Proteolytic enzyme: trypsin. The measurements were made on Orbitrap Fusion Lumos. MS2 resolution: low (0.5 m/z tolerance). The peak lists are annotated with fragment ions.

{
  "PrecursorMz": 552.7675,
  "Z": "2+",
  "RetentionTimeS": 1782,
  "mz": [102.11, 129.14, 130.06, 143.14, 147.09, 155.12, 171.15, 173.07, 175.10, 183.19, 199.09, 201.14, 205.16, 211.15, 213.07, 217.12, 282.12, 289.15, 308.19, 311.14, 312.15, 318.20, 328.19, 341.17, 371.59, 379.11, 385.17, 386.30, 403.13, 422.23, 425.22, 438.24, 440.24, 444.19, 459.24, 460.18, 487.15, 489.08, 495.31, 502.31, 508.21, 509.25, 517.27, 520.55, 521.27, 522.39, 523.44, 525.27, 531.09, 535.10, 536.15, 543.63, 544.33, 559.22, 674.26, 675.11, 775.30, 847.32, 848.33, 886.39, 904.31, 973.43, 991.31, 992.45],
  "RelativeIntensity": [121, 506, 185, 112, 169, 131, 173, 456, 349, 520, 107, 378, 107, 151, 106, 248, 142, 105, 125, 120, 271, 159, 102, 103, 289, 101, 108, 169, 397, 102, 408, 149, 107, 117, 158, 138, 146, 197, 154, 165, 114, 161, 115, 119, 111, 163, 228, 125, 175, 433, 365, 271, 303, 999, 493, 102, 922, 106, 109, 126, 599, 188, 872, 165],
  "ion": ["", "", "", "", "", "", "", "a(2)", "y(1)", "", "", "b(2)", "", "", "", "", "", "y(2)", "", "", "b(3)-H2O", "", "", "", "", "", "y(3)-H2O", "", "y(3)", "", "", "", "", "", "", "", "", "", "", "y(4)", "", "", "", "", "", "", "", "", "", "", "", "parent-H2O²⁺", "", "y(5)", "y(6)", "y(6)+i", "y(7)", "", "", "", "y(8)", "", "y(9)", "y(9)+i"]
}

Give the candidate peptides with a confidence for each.
ISETDGVNNR (prob. 0.99)